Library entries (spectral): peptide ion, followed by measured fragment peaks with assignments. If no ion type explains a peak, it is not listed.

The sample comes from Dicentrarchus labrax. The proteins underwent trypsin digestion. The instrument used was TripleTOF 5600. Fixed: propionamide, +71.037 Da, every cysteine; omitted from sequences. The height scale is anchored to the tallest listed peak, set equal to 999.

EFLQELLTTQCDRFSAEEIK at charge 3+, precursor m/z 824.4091
    2195.106   509 y18
    2082.023   726 y17
    2064.983   327 b17-H2O
    1953.959   869 b16
    1824.914   672 y15
    1711.843   999 y14
    1598.747   799 y13
    1497.692   191 y12
    1396.654   107 y11
    1268.595   145 y10
    1106.509   109 b18++
    979.518   128 y8
    974.536   92 b8
    968.980   109 y16-NH3++
    889.425   127 b14-H2O++
    873.471   310 b7
    855.458   145 b7-H2O
    760.392   251 b6
    742.376   201 b6-H2O
    647.308   237 b5
    629.301   708 b5-H2O
    518.263   254 b4
    500.255   363 b4-H2O
    490.265   91 y8++
    390.203   254 b3
    389.220   183 internal FLQ
    372.192   341 b3-H2O
    371.194   327 internal LQE
    277.119   766 b2
    260.197   145 y2
    249.122   506 a2
    147.114   164 y1
    130.085   91 y1-NH3
    129.103   109 y1-H2O
    120.080   145 F immonium
Assignment confidence: 0.99

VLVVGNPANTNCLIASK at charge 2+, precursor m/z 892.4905
    1783.968   263 prec
    1479.806   41 b14
    1472.756   120 y14
    1455.719   14 y14-NH3
    1373.688   394 y13
    1356.663   30 y13-NH3
    1316.669   154 y12
    1202.626   999 y11
    1185.580   27 y11-NH3
    1184.606   81 y11-H2O
    1105.559   75 y10
    1034.527   154 y9
    920.490   125 y8
    883.501   590 prec-H2O++
    819.443   92 y7
    582.360   114 b6
    565.336   157 b6-NH3
    418.270   75 y4
    370.208   59 internal VVGN
    312.227   259 b3
    305.181   198 y3
    234.144   66 y2
    213.160   311 b2
    185.166   61 a2
Assignment confidence: 0.99

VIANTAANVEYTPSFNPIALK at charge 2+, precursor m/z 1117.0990
    1478.797   305 y13
    1379.720   726 y12
    1361.702   122 y12-H2O
    1250.679   460 y11
    1247.618   124 b12
    1230.597   115 b12-NH3
    1146.565   111 b11
    1129.541   54 b11-NH3
    1108.089   27 prec-H2O++
    1087.613   533 y10
    1070.594   33 y10-NH3
    986.573   999 y9
    983.520   76 b10
    969.548   60 y9-NH3
    966.487   54 b10-NH3
    854.472   271 b9
    837.442   158 b9-NH3
    836.449   60 b9-H2O
    802.486   38 y7
    755.402   154 b8
    738.382   160 b8-NH3
    655.414   177 y6
    624.332   189 b7-NH3
    623.343   65 b7-H2O
    570.322   103 b6
    553.297   131 b6-NH3
    552.320   99 b6-H2O
    541.376   373 y5
    499.286   89 b5
    396.225   50 internal NPIA
    358.173   129 internal ANTA
    331.235   94 y3
    287.133   107 internal ANT
    285.157   39 internal ANV
    284.194   44 b3
    282.180   61 internal PIA
    269.126   66 internal ANT-H2O
    260.197   77 y2
    213.160   49 b2
    211.144   27 internal PI
    185.163   27 a2
Assignment confidence: 0.99

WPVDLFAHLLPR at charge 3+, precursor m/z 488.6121
    1277.742   999 y11
    1180.659   178 y10
    1081.621   347 y9
    1064.563   35 y9-NH3
    966.588   177 y8
    853.487   383 y7
    706.425   384 y6
    643.338   104 internal PVDLFA
    635.399   384 y5
    630.354   104 y11-H2O++
    498.336   556 y4
    425.240   140 internal PVDL
    385.250   288 y3
    318.197   278 y5++
    312.154   391 internal PVD
    159.091   661 W immonium
Assignment confidence: 0.99